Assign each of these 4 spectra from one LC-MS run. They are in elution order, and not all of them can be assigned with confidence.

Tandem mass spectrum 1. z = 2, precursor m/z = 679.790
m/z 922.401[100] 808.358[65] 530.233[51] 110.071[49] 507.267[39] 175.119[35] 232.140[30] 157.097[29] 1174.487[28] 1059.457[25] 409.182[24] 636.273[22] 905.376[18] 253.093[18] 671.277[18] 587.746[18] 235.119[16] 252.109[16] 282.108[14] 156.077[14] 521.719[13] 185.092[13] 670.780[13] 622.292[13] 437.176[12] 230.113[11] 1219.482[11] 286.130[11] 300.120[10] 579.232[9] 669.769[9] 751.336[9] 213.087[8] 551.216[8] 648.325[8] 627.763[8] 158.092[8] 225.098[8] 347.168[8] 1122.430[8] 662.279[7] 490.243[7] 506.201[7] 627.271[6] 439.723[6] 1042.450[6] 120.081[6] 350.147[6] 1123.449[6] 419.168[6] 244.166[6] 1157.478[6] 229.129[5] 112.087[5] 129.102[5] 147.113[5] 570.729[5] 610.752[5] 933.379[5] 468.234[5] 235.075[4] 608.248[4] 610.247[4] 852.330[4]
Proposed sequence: SPDHNGEDNFAR
ID confidence: 99%
Other candidates: none in contention
Protein: Tyrosine-protein phosphatase non-receptor type 12 (PTPN12, Q05209) | Order not shown by the fragments: N9-A11
Identified fragments: y8 (922.401), y7 (808.358), y9 2+ (530.233), immonium H (110.071), y4 (507.267), y1 (175.119), a2 (157.097), y10 (1174.487), y9 (1059.457), a4 (409.182), y11 2+ (636.273), y8-NH3 (905.376), DH internal (253.093), precursor-NH3 2+ (671.277), y10 2+ (587.746), HN internal (252.109), b3-H2O (282.108), y9-NH3 2+ (521.719), b2 (185.092), precursor-H2O 2+ (670.780), y5 (622.292), b4 (437.176), b3 (300.120), y10-NH3 2+ (579.232), y6 (751.336), PD internal (213.087), b5 (551.216), y11-NH3 2+ (627.763), y1-NH3 (158.092), DH-CO internal (225.098), y4-NH3 (490.243), y11-H2O 2+ (627.271), immonium F (120.081), PDH internal (350.147), b4-H2O (419.168), y2-NH3 (229.129), immonium R-NH3 (112.087), b6 (608.248)

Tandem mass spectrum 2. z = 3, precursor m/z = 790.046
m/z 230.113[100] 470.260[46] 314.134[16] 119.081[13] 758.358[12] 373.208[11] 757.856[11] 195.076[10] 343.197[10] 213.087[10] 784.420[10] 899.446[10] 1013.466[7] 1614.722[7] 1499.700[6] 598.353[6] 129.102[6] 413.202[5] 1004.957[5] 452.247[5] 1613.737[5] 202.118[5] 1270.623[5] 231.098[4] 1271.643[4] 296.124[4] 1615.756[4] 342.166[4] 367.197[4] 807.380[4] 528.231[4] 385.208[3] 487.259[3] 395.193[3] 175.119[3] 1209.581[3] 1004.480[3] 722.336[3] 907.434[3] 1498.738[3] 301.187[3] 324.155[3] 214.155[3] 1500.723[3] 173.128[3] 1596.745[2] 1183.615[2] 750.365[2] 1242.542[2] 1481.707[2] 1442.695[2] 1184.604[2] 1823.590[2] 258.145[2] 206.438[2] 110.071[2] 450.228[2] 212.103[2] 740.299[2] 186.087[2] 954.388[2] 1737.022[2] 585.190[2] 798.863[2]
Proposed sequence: TQIPDTVNGGN[+0.9840]SGNLDGEKPPEK
ID confidence: 80%
Other candidates: TQIPDTVN[+0.9840]GGNSGNLDGEKPPEK, 15%
The doubt is over which residue is modified.
Protein: Ras-related protein Rab-27B (RAB27B, O00194)
Identified fragments, taking the likeliest candidate: b2 (230.113), y4 (470.260), PDT internal (314.134), y3 (373.208), b3 (343.197), b2-NH3 (213.087), y7 (784.420), y8 (899.446), y20 2+ (1013.466), y15 (1499.700), y5 (598.353), y1-H2O (129.102), PDTV internal (413.202), y20-NH3 2+ (1004.957), y4-H2O (452.247), y16 (1613.737), a2 (202.118), y12 (1270.623), PDT-H2O internal (296.124), y16 2+ (807.380), y20-H2O 2+ (1004.480), y18 2+ (907.434), PPE internal (324.155), b13 (1242.542), y15-H2O (1481.707), y14 (1442.695), y2-H2O (258.145), y8 2+ (450.228), b2-H2O (212.103), y16-NH3 2+ (798.863)

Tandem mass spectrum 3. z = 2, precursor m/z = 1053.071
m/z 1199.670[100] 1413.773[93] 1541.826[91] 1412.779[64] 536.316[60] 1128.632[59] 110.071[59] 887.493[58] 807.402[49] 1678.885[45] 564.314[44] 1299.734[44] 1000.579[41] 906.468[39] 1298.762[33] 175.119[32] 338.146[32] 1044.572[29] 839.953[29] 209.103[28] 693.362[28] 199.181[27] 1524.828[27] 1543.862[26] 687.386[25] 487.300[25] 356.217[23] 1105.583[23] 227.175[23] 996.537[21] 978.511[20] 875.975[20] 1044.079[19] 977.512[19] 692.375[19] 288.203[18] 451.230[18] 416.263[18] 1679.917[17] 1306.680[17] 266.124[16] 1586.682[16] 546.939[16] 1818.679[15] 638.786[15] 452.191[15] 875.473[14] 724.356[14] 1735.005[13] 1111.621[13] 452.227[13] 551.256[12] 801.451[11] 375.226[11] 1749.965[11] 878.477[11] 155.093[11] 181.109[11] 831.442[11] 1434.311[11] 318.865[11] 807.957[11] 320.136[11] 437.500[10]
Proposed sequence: ILEAHQN[+0.9840]VAQLSLAEAQLR
ID confidence: 80%
Other candidates: ILEAHQ[+0.9840]NVAQLSLAEAQLR, 20%
The doubt is over which residue is modified.
Protein: Fermitin family homolog 3 (FERMT3, Q86UX7)
Identified fragments, taking the likeliest candidate: y11 (1199.670), y13 (1413.773), y14 (1541.826), a5 (536.316), y10 (1128.632), immonium H (110.071), y8 (887.493), b7 (807.402), y15 (1678.885), b5 (564.314), y9 (1000.579), b8 (906.468), y12 (1298.762), y1 (175.119), EAH internal (338.146), precursor-NH3 2+ (1044.572), y15 2+ (839.953), AH internal (209.103), a2 (199.181), y14-NH3 (1524.828), y6 (687.386), y4 (487.300), b3 (356.217), b10 (1105.583), b2 (227.175), y18 2+ (996.537), b9 isotope (978.511), y16 2+ isotope (875.975), precursor-H2O 2+ (1044.079), b9 (977.512), b6 (692.375), y2 (288.203), LEAH internal (451.230), y3 (416.263), HQ internal (266.124), AHQN[+0.9840] internal (452.191), y16 2+ (875.473), y10-NH3 (1111.621), a8 (878.477), AH-CO internal (181.109), y15-NH3 2+ (831.442), EAH-H2O internal (320.136)

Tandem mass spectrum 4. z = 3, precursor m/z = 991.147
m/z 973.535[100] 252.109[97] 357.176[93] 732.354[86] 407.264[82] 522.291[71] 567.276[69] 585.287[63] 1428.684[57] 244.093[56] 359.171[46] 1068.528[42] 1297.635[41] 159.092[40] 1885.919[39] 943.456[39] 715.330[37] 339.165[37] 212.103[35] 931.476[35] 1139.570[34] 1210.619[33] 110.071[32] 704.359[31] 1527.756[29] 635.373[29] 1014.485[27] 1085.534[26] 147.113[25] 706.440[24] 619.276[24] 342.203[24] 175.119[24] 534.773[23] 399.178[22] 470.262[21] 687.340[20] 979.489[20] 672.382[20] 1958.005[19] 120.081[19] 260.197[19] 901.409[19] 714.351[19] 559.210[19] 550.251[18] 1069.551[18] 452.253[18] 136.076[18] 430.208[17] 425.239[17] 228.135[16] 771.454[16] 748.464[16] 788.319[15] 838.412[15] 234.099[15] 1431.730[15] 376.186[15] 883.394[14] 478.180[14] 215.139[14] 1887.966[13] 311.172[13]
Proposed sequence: GGHFC[+57.0215]GATLIAPNFVMSAAHC[+57.0215]VANVNVR picked at isotope +1
ID confidence: 90%
Other candidates: none in contention
Protein: Neutrophil elastase (ELANE, P08246) | Order not shown by the fragments: G1-H3, G6-T8, P12-F14, A23-V27
Identified fragments: b3 (252.109), y13 (1428.684), PNF internal (359.171), y9 (1068.528), y12 (1297.635), y17 (1885.919), y17 2+ (943.456), y8 (931.476), y10 (1139.570), y11 (1210.619), immonium H (110.071), y14 (1527.756), b10 (1014.485), b11 (1085.534), y1 (175.119), y9 2+ (534.773), b4 (399.178), y6 (672.382), immonium F (120.081), b9 (901.409), b5 (559.210), APNF internal (430.208), y7 (771.454), b8 (788.319), b3-H2O (234.099), b9-H2O (883.394)

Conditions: The sample material stems from Homo sapiens. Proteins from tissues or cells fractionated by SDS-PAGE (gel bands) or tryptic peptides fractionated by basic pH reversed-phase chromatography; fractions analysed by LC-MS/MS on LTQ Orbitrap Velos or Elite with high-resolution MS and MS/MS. Recorded for this sample: clinical group: histologically normal; time: adult; material: platelets; extract: SDS-PAGE gel protein fractionation; method: gel fractionation, LTQ Orbitrap Elite; fraction: 17. The proteins had been digested by trypsin. Precursors were fragmented using HCD.